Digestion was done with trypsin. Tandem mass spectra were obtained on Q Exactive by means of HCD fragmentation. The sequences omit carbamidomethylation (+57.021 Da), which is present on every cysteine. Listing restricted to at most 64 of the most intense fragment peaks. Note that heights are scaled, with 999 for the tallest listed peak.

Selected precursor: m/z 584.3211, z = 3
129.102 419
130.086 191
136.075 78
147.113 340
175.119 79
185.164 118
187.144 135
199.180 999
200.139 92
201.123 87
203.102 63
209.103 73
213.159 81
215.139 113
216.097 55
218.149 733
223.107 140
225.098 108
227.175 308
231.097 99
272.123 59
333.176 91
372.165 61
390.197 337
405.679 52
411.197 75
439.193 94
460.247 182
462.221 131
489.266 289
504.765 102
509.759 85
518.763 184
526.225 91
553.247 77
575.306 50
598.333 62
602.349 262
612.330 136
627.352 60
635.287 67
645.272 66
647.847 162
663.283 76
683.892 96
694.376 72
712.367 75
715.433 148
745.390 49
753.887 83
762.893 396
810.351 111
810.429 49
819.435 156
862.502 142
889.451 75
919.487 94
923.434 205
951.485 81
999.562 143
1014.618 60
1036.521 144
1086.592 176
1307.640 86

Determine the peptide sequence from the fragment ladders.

A neutral mass of 1749.941 Da follows from the precursor at m/z 584.3211 with charge 3+.

Beginning at water plus a proton (19.018), read the y ions from the C-terminus:
y1 147.113: +128.095 = K
y2 218.149: +71.036 = A
y3 333.176: +115.027 = D
y4 390.197: +57.021 = G
y5 489.266: +99.069 = V
y6 602.349: +113.083 = L/I
y7 715.433: +113.084 = L/I
y8 862.502: +147.069 = F
y9 999.562: +137.060 = H
y10 1086.592: +87.030 = S
Beyond the last y ion, up to the whole peptide (MH+): 664.36 = a gap, left open

b series, read from the N-terminus, starting from a proton (1.007):
b2 227.175: +226.168 = maybe L/I + L/I
b? 889.451: +662.276 = a gap, left open
b? 1036.521: +147.070 = F

The complement of y 1086.592 lies 438.19 from b 227.175: a gap, left open

Result: [226.168][438.19]SHFLLVGDAK, incomplete where a mass is shown. L = Leu or Ile.

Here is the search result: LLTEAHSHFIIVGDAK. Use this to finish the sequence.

226.168 = LL (calculated 226.168)
438.19 = TEAH (calculated 438.186)
The peptide's calculated mass is 1749.941 Da.

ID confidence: high
Assignments:
| m/z | ion |
|---|---|
| 129.102 | y1-H2O |
| 130.086 | y1-NH3 |
| 147.113 | y1 |
| 185.164 | internal IV-CO |
| 187.144 | internal LT-CO |
| 199.180 | a2 |
| 200.139 | y2-H2O |
| 201.123 | y2-NH3 |
| 203.102 | internal TE-CO |
| 209.103 | internal AH |
| 213.159 | internal IV |
| 215.139 | internal LT |
| 218.149 | y2 |
| 225.098 | internal HS |
| 227.175 | b2 |
| 231.097 | internal TE |
| 272.123 | internal VGD |
| 333.176 | y3 |
| 372.165 | internal SHF |
| 390.197 | y4 |
| 439.193 | internal TEAH |
| 489.266 | y5 |
| 509.759 | b9-H2O++ |
| 518.763 | b9++ |
| 575.306 | b10++ |
| 602.349 | y6 |
| 612.330 | y11++ |
| 647.847 | y12++ |
| 712.367 | y13++ |
| 715.433 | y7 |
| 753.887 | y14-H2O++ |
| 762.893 | y14++ |
| 810.429 | y15-H2O++ |
| 819.435 | y15++ |
| 862.502 | y8 |
| 889.451 | b8 |
| 999.562 | y9 |
| 1036.521 | b9 |
| 1086.592 | y10 |